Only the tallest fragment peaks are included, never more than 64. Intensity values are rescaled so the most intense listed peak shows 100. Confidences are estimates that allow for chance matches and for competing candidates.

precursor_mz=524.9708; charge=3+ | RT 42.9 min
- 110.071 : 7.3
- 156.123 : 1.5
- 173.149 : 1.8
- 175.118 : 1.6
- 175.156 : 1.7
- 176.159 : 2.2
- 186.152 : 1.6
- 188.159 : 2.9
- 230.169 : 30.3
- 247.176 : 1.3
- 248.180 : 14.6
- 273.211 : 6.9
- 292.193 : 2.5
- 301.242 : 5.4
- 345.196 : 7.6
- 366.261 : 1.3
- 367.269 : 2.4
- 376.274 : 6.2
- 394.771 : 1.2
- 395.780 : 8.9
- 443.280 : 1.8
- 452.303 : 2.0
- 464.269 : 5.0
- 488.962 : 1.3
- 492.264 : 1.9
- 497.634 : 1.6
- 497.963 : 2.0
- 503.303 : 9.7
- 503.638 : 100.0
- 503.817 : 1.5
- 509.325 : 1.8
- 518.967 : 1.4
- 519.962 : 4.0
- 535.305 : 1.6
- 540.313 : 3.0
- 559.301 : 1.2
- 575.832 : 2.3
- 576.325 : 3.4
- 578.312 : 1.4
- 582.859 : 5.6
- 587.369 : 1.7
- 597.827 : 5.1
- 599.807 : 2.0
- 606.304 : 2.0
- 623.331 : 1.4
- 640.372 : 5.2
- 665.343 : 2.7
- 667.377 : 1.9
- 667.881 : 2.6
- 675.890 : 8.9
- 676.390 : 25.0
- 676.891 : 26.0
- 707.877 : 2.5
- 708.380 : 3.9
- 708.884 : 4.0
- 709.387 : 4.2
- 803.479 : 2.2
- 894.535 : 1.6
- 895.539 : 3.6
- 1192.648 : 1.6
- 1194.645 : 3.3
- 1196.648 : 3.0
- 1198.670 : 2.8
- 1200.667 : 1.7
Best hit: [+229.1629]-DFNSM[+15.9949]K[+229.1629]K[+229.1629] 0.90
PTMs: a TMT 6/10/11-plex tag on the N-terminus, oxidation on M5, a TMT 6/10/11-plex tag on K6 and a TMT 6/10/11-plex tag on K7 | Chemical formula: C61[13C]12H120N13[15N]3O19S | Calculated mass: 1571.8950 Da | Mass error: -2.8 ppm | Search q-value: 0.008 | Protein: Large ribosomal subunit protein uL3 (Rpl3, P27659) | Location: 149-155 | Observed mass: 1571.891 Da
Fragment annotation:
m/z 376.274: y1
m/z 367.269: y2++
m/z 345.196: b1
m/z 492.264: b2
m/z 606.304: b3
m/z 464.269: a2
m/z 578.312: a3
m/z 503.638: parent-CH4SO+++
m/z 518.967: parent-H2O+++
m/z 230.169: cleaved tag

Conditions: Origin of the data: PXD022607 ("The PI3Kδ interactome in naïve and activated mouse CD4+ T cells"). The origin of the sample is Mus musculus. Protein cleavage by trypsin. Measured on Q Exactive Plus (HCD).